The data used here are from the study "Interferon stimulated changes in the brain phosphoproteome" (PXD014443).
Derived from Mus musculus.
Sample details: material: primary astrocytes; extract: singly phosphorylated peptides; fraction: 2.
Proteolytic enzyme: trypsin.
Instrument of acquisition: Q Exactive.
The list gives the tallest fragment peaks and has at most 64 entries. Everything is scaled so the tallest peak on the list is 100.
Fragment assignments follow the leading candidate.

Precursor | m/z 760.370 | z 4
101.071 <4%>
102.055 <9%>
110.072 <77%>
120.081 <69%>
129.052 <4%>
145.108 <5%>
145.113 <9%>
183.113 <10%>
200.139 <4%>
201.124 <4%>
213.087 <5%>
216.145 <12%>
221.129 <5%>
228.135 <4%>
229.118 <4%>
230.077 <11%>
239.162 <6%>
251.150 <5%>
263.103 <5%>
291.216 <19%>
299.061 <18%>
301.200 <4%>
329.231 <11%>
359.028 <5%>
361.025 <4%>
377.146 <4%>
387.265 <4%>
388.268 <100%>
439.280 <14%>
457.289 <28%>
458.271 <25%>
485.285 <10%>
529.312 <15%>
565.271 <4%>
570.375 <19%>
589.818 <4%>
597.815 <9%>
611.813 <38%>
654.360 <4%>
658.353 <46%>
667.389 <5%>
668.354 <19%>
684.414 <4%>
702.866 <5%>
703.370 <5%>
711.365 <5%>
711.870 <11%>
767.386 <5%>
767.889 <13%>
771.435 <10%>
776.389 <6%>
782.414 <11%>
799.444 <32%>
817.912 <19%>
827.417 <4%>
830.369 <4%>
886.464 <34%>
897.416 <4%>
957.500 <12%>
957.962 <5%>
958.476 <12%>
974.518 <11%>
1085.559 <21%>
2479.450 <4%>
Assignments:
101.07: immonium Q
102.06: immonium E
110.07: immonium H
120.08: immonium F
145.11: tag ion
183.11: internal LS-18
200.14: internal NI-28
201.12: internal LS
216.15: b1
228.14: internal NI
229.12: internal LD
230.08: internal DN
251.15: internal HL
263.10: internal FD
291.22: y1
329.23: b2
377.15: internal FDN
388.27: y2
457.29: y3-98
458.27: b3
529.31: b4
570.38: y4-98
611.81: b10^2
658.35: b5
668.35: y4
684.41: y5-98
702.87: b12-18^2
703.37: b12-18^2 13C
711.87: b12^2
767.39: b13-18^2
771.44: b6
776.39: b13^2
799.44: y6-98
817.91: b14-18^2
886.46: b7
897.42: y6
957.50: b8
957.96: b16^2
1085.56: b9
Call: [+144.1021]-ALEAELDAQHLSETFDNIDNLS[+79.9663]PK[+144.1021], probability 0.99
Share of listed intensity explained: 80%
Bond coverage: 17 of 23
Organism: Mus musculus
Stretches of unproven order: L11-S12, T14-D16, N17-I18, D19-N20, L21-S22